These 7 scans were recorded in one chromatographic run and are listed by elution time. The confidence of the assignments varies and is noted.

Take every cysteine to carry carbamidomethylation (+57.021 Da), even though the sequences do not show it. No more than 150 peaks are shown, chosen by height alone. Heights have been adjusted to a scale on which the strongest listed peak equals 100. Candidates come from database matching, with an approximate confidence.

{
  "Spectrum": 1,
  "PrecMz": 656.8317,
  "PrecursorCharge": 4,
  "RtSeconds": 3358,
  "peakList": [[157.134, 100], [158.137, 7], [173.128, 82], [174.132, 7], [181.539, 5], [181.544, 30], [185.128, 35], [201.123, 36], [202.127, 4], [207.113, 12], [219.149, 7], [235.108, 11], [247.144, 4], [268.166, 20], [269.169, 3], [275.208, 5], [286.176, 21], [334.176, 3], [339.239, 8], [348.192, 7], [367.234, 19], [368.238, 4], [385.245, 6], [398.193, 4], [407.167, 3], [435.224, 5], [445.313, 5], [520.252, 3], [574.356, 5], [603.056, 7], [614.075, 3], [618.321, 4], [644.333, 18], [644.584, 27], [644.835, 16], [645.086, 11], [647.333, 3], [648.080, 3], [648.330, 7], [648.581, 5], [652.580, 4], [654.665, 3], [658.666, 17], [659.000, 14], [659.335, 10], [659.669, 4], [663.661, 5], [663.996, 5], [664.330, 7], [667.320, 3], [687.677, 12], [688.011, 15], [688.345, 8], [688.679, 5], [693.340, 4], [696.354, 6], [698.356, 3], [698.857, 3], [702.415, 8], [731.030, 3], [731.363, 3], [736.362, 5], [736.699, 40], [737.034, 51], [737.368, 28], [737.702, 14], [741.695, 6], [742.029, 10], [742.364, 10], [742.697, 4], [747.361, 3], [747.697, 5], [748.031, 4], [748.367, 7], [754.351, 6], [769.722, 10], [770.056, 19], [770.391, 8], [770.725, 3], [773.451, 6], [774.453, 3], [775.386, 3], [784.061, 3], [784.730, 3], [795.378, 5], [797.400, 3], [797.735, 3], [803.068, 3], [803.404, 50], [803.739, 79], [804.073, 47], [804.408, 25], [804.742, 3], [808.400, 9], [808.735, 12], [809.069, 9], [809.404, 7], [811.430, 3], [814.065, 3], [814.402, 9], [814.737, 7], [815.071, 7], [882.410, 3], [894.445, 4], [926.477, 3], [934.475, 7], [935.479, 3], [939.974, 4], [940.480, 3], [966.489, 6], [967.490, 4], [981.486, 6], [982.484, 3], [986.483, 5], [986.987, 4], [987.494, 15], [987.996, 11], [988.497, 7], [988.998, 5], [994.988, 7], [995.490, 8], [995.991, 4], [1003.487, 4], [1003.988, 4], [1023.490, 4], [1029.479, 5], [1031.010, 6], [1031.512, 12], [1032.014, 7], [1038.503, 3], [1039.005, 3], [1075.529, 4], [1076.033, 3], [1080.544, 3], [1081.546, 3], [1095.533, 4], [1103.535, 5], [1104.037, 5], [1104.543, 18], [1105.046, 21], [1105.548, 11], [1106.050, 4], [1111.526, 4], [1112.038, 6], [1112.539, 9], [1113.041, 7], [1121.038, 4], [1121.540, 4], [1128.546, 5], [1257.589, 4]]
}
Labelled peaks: no ion series assigned
Sequence: not identified

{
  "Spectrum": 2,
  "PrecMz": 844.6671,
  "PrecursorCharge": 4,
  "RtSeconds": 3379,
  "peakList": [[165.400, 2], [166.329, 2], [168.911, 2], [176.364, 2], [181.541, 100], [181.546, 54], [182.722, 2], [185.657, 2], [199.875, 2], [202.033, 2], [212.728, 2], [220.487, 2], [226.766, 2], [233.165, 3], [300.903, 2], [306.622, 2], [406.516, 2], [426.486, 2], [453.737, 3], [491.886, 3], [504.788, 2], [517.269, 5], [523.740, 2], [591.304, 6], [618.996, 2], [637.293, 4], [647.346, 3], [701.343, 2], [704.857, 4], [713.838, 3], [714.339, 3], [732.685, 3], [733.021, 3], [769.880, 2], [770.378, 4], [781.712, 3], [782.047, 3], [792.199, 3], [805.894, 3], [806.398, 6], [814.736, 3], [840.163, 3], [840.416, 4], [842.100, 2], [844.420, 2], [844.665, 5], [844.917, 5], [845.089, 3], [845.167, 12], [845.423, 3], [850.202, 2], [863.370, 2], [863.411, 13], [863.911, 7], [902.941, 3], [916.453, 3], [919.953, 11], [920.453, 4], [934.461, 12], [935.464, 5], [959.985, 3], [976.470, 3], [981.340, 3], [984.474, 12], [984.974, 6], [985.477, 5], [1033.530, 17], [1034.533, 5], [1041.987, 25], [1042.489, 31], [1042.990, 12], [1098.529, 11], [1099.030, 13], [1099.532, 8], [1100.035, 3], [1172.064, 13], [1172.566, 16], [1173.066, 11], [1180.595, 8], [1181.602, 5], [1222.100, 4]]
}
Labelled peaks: 713.838 -> y13^2, 770.378 -> y14^2 +I, 805.894 -> y15^2 +A, 863.411 -> y16^2 +D, 919.953 -> y17^2 +I, 984.474 -> y18^2 +E, 1041.987 -> y19^2 +D, 1098.529 -> y20^2 +I, 732.685 -> y20^3, 1172.064 -> y21^2 +F, 781.712 -> y21^3, 814.736 -> y22^3 +V, 769.880 -> y28^4, 637.293 -> b6, 934.461 -> b9 +PSI, 1033.530 -> b10 +V, 517.269 -> b10^2, 1180.595 -> b11 +F, 647.346 -> b12^2 +I, 704.857 -> b13^2 +D, 916.453 -> b9-H2O, 840.163 -> p-H2O^4, 840.416 -> p-NH3^4, 844.665 -> p^4, 714.339 -> y13^2 iso1, 733.021 -> y20^3 iso1, 782.047 -> y21^3 iso1, 844.917 -> p^4 iso1, 845.167 -> p^4 iso2, 845.423 -> p^4 iso3, 863.911 -> y16^2 iso1, 920.453 -> y17^2 iso1, 935.464 -> b9 iso1, 984.974 -> y18^2 iso1, 985.477 -> y18^2 iso2, 1034.533 -> b10 iso1, 1042.489 -> y19^2 iso1, 1042.990 -> y19^2 iso2, 1099.030 -> y20^2 iso1, 1099.532 -> y20^2 iso2, 1100.035 -> y20^2 iso3, 1172.566 -> y21^2 iso1, 1173.066 -> y21^2 iso2, 1181.602 -> b11 iso1
Sequence: VAEEHAPSIVFIDEIDAIGTKRYDSNSGGER
Est. probability: 0.90
Modified residues: none
Monoisotopic mass: 3374.6379 Da
Matched intensity: 58%
Species: Homo sapiens

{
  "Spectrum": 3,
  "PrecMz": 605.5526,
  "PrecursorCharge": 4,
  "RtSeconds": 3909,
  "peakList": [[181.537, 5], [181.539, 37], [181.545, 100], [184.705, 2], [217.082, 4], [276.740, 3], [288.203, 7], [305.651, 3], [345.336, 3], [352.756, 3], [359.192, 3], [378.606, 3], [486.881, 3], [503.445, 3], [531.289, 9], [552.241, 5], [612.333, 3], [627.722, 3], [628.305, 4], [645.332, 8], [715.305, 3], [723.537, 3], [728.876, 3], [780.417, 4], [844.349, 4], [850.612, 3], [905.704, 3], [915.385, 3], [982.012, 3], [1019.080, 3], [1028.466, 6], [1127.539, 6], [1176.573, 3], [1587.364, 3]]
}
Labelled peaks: 288.203 -> y2 +LR, 531.289 -> y5 +GAD, 645.332 -> y6 +N, 552.241 -> b5, 715.305 -> b6 +Y, 844.349 -> b7 +E, 915.385 -> b8 +A, 1028.466 -> b9 +I, 1127.539 -> b10 +V, 628.305 -> y6-NH3
Sequence: HGEIDYEAIVKLSDGFNGADLR
Est. probability: 0.90
Modified residues: none
Monoisotopic mass: 2418.1816 Da
Matched intensity: 21%
Species: Homo sapiens

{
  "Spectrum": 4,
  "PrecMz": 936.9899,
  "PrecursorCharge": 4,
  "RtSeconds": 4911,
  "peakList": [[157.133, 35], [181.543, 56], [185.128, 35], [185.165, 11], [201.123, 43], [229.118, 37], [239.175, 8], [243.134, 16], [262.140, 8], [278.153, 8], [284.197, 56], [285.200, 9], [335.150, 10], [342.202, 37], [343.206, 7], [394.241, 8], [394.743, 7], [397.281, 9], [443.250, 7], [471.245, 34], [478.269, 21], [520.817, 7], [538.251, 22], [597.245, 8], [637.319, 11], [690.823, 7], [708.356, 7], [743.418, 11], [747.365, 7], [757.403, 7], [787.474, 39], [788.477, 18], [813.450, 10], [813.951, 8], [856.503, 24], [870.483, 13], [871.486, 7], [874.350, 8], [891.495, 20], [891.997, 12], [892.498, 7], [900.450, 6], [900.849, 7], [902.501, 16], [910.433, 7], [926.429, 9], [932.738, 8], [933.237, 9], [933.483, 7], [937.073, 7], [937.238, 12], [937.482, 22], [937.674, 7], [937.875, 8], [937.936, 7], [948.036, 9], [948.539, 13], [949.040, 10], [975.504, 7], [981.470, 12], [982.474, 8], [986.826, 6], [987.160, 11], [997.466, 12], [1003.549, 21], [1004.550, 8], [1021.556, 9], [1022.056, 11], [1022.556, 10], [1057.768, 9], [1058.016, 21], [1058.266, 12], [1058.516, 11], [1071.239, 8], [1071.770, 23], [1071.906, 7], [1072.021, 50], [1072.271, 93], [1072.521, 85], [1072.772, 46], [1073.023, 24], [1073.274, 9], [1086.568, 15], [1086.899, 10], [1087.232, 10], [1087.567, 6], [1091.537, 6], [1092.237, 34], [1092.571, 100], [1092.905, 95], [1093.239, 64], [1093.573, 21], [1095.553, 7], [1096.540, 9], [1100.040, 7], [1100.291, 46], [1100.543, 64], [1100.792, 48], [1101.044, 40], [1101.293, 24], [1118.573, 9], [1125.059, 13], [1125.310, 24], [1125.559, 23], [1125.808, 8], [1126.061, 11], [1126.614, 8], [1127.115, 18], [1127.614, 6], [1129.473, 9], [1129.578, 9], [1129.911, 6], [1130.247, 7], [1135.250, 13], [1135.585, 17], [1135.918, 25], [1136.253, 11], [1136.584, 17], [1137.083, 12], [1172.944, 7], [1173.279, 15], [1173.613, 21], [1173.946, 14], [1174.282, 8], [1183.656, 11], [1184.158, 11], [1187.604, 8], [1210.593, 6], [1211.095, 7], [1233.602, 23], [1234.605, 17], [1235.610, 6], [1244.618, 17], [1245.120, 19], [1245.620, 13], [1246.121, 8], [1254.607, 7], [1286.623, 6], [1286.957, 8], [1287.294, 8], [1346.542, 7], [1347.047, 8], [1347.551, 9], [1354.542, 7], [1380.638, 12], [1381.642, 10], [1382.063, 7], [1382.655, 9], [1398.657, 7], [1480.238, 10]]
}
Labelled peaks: 278.153 -> y2 +MK, 478.269 -> y4 +TV, 787.474 -> y7 +PLV, 394.241 -> y7^2, 902.501 -> y8 +D, 1003.549 -> y9 +T, 1118.573 -> y10 +D, 1233.602 -> y11 +D, 1380.638 -> y12 +M[Oxidation], 690.823 -> y12^2, 747.365 -> y13^2 +L, 1092.237 -> y30^3, 1135.250 -> y31^3 +E, 1172.944 -> y32^3 +L, 229.118 -> b2 +DL, 342.202 -> b3 +L, 471.245 -> b4 +E, 1126.614 -> b21^2, 986.826 -> b27^3, 201.123 -> a2, 443.250 -> a4, 932.738 -> p-NH3^4, 284.197 -> int(AVI), 285.200 -> int(AVI) iso1, 343.206 -> b3 iso1, 394.743 -> y7^2 iso1, 788.477 -> y7 iso1, 987.160 -> b27^3 iso1, 1004.550 -> y9 iso1, 1092.571 -> y30^3 iso1, 1092.905 -> y30^3 iso2, 1093.239 -> y30^3 iso3, 1127.115 -> b21^2 iso1, 1127.614 -> b21^2 iso2, 1135.585 -> y31^3 iso1, 1135.918 -> y31^3 iso2, 1136.253 -> y31^3 iso3, 1173.279 -> y32^3 iso1, 1173.613 -> y32^3 iso2, 1173.946 -> y32^3 iso3, 1234.605 -> y11 iso1, 1235.610 -> y11 iso2, 1381.642 -> y12 iso1, 1382.655 -> y12 iso2
Sequence: DLLEPGCSVLLNHKVHAVIGVLM[Oxidation]DDTDPLVTVMK
Est. probability: 0.90
Modified residues: oxidation on M23
Monoisotopic mass: 3743.9300 Da
Matched intensity: 37%
Species: Homo sapiens

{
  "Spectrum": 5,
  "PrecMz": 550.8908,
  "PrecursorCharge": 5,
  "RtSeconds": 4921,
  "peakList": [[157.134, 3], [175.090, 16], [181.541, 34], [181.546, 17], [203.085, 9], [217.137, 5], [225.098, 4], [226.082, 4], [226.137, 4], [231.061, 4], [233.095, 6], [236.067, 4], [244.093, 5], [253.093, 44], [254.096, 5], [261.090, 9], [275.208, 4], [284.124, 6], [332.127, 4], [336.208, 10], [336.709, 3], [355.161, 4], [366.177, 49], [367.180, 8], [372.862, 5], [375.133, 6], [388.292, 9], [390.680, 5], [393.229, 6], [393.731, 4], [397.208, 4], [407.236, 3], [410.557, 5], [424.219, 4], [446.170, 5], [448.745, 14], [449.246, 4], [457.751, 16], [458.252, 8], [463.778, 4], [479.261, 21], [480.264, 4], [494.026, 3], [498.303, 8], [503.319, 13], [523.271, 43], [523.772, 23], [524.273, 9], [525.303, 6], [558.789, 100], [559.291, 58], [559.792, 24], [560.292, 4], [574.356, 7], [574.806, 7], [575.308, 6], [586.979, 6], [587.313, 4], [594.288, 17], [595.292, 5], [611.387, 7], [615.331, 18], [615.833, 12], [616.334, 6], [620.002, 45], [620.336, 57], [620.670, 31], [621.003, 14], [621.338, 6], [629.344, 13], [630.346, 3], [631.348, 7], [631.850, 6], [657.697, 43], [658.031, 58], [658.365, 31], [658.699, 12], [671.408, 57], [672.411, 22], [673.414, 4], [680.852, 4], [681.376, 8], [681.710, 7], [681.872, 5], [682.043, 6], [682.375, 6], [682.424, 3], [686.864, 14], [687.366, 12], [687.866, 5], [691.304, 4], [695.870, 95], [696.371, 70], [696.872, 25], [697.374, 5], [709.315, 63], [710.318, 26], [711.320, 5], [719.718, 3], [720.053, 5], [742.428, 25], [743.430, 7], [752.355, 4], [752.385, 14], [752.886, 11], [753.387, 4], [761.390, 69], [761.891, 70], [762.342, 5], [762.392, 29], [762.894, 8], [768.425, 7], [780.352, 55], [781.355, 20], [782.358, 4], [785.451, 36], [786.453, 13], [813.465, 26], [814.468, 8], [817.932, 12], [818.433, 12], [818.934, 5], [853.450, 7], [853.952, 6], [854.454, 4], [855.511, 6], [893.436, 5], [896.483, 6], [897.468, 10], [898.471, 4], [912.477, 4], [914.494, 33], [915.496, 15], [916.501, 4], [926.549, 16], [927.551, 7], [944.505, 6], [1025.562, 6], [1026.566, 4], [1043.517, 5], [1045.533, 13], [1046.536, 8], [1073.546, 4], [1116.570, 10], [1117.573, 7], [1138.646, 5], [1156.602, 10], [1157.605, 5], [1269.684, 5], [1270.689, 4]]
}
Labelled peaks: 275.208 -> y2 +KK, 388.292 -> y3 +L, 503.319 -> y4 +D, 574.356 -> y5 +A, 671.408 -> y6 +P, 336.208 -> y6^2, 785.451 -> y7 +N, 393.229 -> y7^2, 914.494 -> y8 +E, 457.751 -> y8^2, 1045.533 -> y9 +M, 523.271 -> y9^2, 1116.570 -> y10 +A, 558.789 -> y10^2, 372.862 -> y10^3, 615.331 -> y11^2 +I, 410.557 -> y11^3, 680.852 -> y12^2 +M, 586.979 -> y15^3 +RLE, 620.002 -> y16^3 +V, 657.697 -> y17^3 +L, 681.376 -> y18^3 +A, 719.718 -> y19^3 +D, 253.093 -> b2 +DH, 366.177 -> b3 +I, 479.261 -> b4 +I, 594.288 -> b5 +D, 709.315 -> b6 +D, 355.161 -> b6^2, 780.352 -> b7 +A, 390.680 -> b7^2, 893.436 -> b8 +L, 574.806 -> b10^2 +VR, 631.348 -> b11^2 +L, 695.870 -> b12^2 +E, 761.390 -> b13^2 +M, 817.932 -> b14^2 +I, 853.450 -> b15^2 +A, 768.425 -> y7-NH3, 896.483 -> y8-H2O, 897.468 -> y8-NH3, 448.745 -> y8-H2O^2, 691.304 -> b6-H2O, 762.342 -> b7-H2O, 686.864 -> b12-H2O^2, 752.385 -> b13-H2O^2, 225.098 -> a2, 752.355 -> a7, 175.090 -> int(AM-CO), 203.085 -> int(AM), 226.082 -> int(EN-H2O), 231.061 -> int(DD), 233.095 -> int(EM-CO), 244.093 -> int(EN), 261.090 -> int(EM), 284.124 -> int(PAD), 332.127 -> int(AME), 375.133 -> int(MEN), 397.208 -> int(PADL), 446.170 -> int(AMEN), 498.303 -> int(VRLE), 525.303 -> int(PADLK), 254.096 -> b2 iso1, 336.709 -> y6^2 iso1, 367.180 -> b3 iso1, 393.731 -> y7^2 iso1, 449.246 -> y8-H2O^2 iso1, 458.252 -> y8^2 iso1, 480.264 -> b4 iso1, 523.772 -> y9^2 iso1, 524.273 -> y9^2 iso2, 559.291 -> y10^2 iso1, 559.792 -> y10^2 iso2, 560.292 -> y10^2 iso3, 575.308 -> b10^2 iso1, 587.313 -> y15^3 iso1, 595.292 -> b5 iso1, 615.833 -> y11^2 iso1, 616.334 -> y11^2 iso2, 620.336 -> y16^3 iso1, 620.670 -> y16^3 iso2, 621.003 -> y16^3 iso3, 631.850 -> b11^2 iso1, 658.031 -> y17^3 iso1, 658.365 -> y17^3 iso2, 658.699 -> y17^3 iso3, 672.411 -> y6 iso1, 673.414 -> y6 iso2, 681.710 -> y18^3 iso1, 682.043 -> y18^3 iso2, 682.375 -> y18^3 iso3, 687.366 -> b12-H2O^2 iso1, 687.866 -> b12-H2O^2 iso2, 696.371 -> b12^2 iso1, 696.872 -> b12^2 iso2, 697.374 -> b12^2 iso3, 710.318 -> b6 iso1, 711.320 -> b6 iso2, 720.053 -> y19^3 iso1, 752.886 -> b13-H2O^2 iso1, 753.387 -> b13-H2O^2 iso2, 761.891 -> b13^2 iso1, 762.392 -> b13^2 iso2, 762.894 -> b13^2 iso3, 781.355 -> b7 iso1, 782.358 -> b7 iso2, 786.453 -> y7 iso1, 818.433 -> b14^2 iso1, 818.934 -> b14^2 iso2, 853.952 -> b15^2 iso1, 854.454 -> b15^2 iso2, 898.471 -> y8-NH3 iso1, 915.496 -> y8 iso1, 916.501 -> y8 iso2, 1046.536 -> y9 iso1, 1117.573 -> y10 iso1
Sequence: DHIIDDALVRLEMIAMENPADLKK
Est. probability: 0.99
Modified residues: none
Monoisotopic mass: 2749.4143 Da
Matched intensity: 88%
Species: Homo sapiens

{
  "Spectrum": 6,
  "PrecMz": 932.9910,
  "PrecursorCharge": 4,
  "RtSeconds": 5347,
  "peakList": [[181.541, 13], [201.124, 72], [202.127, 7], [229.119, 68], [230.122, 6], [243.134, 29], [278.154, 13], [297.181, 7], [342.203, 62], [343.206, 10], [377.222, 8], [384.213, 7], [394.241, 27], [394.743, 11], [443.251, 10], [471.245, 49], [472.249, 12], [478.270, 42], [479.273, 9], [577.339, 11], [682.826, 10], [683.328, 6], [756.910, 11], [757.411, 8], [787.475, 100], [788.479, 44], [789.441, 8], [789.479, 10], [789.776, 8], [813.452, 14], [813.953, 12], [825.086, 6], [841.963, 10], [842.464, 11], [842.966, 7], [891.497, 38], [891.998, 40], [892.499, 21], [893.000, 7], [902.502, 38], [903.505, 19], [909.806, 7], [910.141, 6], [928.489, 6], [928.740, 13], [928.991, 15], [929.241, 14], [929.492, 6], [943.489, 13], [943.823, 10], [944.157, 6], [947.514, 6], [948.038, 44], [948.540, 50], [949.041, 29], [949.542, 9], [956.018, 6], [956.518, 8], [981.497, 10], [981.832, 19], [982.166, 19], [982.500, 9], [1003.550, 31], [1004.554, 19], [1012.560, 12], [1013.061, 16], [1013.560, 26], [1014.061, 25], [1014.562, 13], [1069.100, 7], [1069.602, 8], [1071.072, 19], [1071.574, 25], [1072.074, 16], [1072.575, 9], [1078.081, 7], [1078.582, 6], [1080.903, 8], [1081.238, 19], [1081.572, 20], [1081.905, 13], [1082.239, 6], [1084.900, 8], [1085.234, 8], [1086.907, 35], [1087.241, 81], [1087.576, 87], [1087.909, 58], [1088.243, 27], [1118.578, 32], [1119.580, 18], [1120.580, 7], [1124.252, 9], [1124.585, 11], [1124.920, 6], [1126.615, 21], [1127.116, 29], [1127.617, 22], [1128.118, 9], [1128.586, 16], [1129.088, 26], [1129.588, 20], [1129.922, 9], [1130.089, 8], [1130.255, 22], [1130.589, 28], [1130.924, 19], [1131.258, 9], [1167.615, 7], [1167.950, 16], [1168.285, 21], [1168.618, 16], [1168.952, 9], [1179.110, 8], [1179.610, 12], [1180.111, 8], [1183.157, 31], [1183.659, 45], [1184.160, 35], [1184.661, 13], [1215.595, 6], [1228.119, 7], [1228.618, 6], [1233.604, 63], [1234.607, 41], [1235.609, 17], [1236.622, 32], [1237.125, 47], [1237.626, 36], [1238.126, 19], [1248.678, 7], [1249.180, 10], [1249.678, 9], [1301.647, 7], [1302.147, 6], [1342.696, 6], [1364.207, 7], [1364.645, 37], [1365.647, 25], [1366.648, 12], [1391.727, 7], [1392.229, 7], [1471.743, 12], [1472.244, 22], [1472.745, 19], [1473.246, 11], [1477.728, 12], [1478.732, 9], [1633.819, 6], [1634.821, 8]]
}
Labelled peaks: 278.154 -> y2 +MK, 377.222 -> y3 +V, 478.270 -> y4 +T, 577.339 -> y5 +V, 787.475 -> y7 +PL, 394.241 -> y7^2, 902.502 -> y8 +D, 1003.550 -> y9 +T, 1118.578 -> y10 +D, 1233.604 -> y11 +D, 1364.645 -> y12 +M, 682.826 -> y12^2, 1477.728 -> y13 +L, 1633.819 -> y15 +GV, 1086.907 -> y30^3, 1167.615 -> y32^3 +LE, 229.119 -> b2 +DL, 342.203 -> b3 +L, 471.245 -> b4 +E, 1126.615 -> b21^2, 1183.157 -> b22^2 +L, 1248.678 -> b23^2 +M, 1471.743 -> b27^2, 981.497 -> b27^3, 1215.595 -> y11-H2O, 201.124 -> a2, 443.251 -> a4, 928.489 -> p-H2O^4, 928.740 -> p-NH3^4, 243.134 -> int(LE), 479.273 -> int(NHKV), 202.127 -> a2 iso1, 230.122 -> b2 iso1, 343.206 -> b3 iso1, 394.743 -> y7^2 iso1, 472.249 -> b4 iso1, 683.328 -> y12^2 iso1, 788.479 -> y7 iso1, 789.479 -> y7 iso2, 903.505 -> y8 iso1, 928.991 -> p-NH3^4 iso1, 929.241 -> p-NH3^4 iso2, 929.492 -> p-NH3^4 iso3, 981.832 -> b27^3 iso1, 982.166 -> b27^3 iso2, 982.500 -> b27^3 iso3, 1004.554 -> y9 iso1, 1087.241 -> y30^3 iso1, 1087.576 -> y30^3 iso2, 1087.909 -> y30^3 iso3, 1119.580 -> y10 iso1, 1120.580 -> y10 iso2, 1127.116 -> b21^2 iso1, 1127.617 -> b21^2 iso2, 1128.118 -> b21^2 iso3, 1167.950 -> y32^3 iso1, 1168.285 -> y32^3 iso2, 1168.618 -> y32^3 iso3, 1183.659 -> b22^2 iso1, 1184.160 -> b22^2 iso2, 1184.661 -> b22^2 iso3, 1234.607 -> y11 iso1, 1235.609 -> y11 iso2, 1249.180 -> b23^2 iso1, 1249.678 -> b23^2 iso2, 1365.647 -> y12 iso1, 1366.648 -> y12 iso2, 1472.244 -> b27^2 iso1, 1472.745 -> b27^2 iso2, 1473.246 -> b27^2 iso3, 1478.732 -> y13 iso1, 1634.821 -> y15 iso1
Sequence: DLLEPGCSVLLNHKVHAVIGVLMDDTDPLVTVMK
Est. probability: 0.90
Modified residues: only the fixed ones
Monoisotopic mass: 3727.9351 Da
Matched intensity: 61%
Species: Homo sapiens

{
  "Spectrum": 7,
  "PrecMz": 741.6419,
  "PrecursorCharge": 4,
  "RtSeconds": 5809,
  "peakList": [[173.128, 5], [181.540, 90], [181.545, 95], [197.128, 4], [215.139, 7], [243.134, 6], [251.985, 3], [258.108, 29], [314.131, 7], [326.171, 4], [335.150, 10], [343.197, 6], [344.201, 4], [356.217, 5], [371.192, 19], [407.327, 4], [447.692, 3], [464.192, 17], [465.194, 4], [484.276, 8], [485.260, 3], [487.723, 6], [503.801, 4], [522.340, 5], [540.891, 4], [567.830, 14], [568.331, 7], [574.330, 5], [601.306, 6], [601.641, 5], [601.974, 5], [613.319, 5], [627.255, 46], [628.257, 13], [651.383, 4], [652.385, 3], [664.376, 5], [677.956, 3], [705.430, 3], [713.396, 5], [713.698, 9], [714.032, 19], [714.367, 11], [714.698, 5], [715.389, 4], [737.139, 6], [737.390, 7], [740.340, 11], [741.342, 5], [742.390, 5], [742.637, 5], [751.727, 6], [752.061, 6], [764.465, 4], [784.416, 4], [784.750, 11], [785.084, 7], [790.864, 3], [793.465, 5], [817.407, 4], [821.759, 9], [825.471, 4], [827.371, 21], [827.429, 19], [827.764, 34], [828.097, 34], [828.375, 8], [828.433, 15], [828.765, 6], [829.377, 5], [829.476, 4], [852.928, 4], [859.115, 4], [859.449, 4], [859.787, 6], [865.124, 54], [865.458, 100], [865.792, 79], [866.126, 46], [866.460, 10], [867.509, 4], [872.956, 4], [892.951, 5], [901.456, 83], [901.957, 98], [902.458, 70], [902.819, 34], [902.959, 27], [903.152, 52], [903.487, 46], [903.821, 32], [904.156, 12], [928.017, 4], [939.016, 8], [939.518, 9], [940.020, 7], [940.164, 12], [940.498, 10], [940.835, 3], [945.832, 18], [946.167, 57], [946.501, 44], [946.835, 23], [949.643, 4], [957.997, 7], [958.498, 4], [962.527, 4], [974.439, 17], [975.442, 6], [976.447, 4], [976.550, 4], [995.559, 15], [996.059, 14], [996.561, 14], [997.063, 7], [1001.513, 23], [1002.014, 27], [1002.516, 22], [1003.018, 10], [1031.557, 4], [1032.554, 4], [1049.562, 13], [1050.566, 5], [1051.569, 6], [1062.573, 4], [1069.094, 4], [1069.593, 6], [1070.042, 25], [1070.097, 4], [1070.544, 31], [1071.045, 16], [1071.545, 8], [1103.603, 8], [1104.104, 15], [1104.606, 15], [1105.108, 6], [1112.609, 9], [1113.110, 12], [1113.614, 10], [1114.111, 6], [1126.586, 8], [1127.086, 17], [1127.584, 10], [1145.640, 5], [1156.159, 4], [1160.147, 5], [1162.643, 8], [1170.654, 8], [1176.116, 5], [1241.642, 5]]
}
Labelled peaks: 335.150 -> y2 +CR, 464.192 -> y3 +E, 627.255 -> y4 +Y, 314.131 -> y4^2, 827.371 -> y6 +SL, 974.439 -> y7 +F, 487.723 -> y7^2, 817.407 -> y12^2, 852.928 -> y13^2 +A, 901.456 -> y14^2 +P, 601.306 -> y14^3, 957.997 -> y15^2 +L, 1001.513 -> y16^2 +S, 1070.042 -> y17^2 +H, 713.698 -> y17^3, 1126.586 -> y18^2 +L, 1176.116 -> y19^2 +V, 784.416 -> y19^3, 827.429 -> y20^3 +E, 865.124 -> y21^3 +L, 902.819 -> y22^3 +I, 945.832 -> y23^3 +E, 258.108 -> b3 +GAE, 371.192 -> b4 +I, 484.276 -> b5 +L, 613.319 -> b6 +E, 825.471 -> b8 +VL, 962.527 -> b9 +H, 1049.562 -> b10 +S, 1162.643 -> b11 +L, 939.016 -> b17^2, 995.559 -> b18^2 +L, 1069.094 -> b19^2 +F, 1112.609 -> b20^2 +S, 1031.557 -> b10-H2O, 1103.603 -> b20-H2O^2, 1104.104 -> b20-NH3^2, 1160.147 -> b21-H2O^2, 343.197 -> a4, 737.139 -> p-H2O^4, 737.390 -> p-NH3^4, 215.139 -> int(EI-CO), 243.134 -> int(EI), 356.217 -> int(EIL), 485.260 -> int(EILE), 715.389 -> int(PAVRQY), 465.194 -> y3 iso1, 601.641 -> y14^3 iso1, 601.974 -> y14^3 iso2, 628.257 -> y4 iso1, 714.032 -> y17^3 iso1, 714.367 -> y17^3 iso2, 714.698 -> y17^3 iso3, 784.750 -> y19^3 iso1, 785.084 -> y19^3 iso2, 827.764 -> y20^3 iso1, 828.097 -> y20^3 iso2, 828.433 -> y20^3 iso3, 865.458 -> y21^3 iso1, 865.792 -> y21^3 iso2, 866.126 -> y21^3 iso3, 901.957 -> y14^2 iso1, 902.458 -> y14^2 iso2, 902.959 -> y14^2 iso3, 903.152 -> y22^3 iso1, 903.487 -> y22^3 iso2, 903.821 -> y22^3 iso3, 939.518 -> b17^2 iso1, 940.020 -> b17^2 iso2, 946.167 -> y23^3 iso1, 946.501 -> y23^3 iso2, 946.835 -> y23^3 iso3, 958.498 -> y15^2 iso1, 975.442 -> y7 iso1, 976.447 -> y7 iso2, 996.059 -> b18^2 iso1, 996.561 -> b18^2 iso2, 997.063 -> b18^2 iso3, 1002.014 -> y16^2 iso1, 1002.516 -> y16^2 iso2, 1003.018 -> y16^2 iso3, 1032.554 -> b10-H2O iso1, 1050.566 -> b10 iso1, 1051.569 -> b10 iso2, 1069.593 -> b19^2 iso1, 1070.097 -> b19^2 iso2, 1070.544 -> y17^2 iso1, 1071.045 -> y17^2 iso2, 1071.545 -> y17^2 iso3, 1104.606 -> b20-NH3^2 iso1, 1105.108 -> b20-NH3^2 iso2, 1113.110 -> b20^2 iso1, 1113.614 -> b20^2 iso2, 1114.111 -> b20^2 iso3, 1127.086 -> y18^2 iso1, 1127.584 -> y18^2 iso2
Sequence: GAEILEVLHSLPAVRQYLFSLYECR
Est. probability: 0.99
Modified residues: only the fixed ones
Monoisotopic mass: 2962.5375 Da
Matched intensity: 79%
Species: Homo sapiens

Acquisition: Derived from Homo sapiens. Experimental condition: strain: HCT116; material: cells; genotype: RPN11 biotin-TEV tagged knock-in; treatment: in situ SDA UV crosslinking. Protein cleavage by trypsin. Instrument = Orbitrap Eclipse.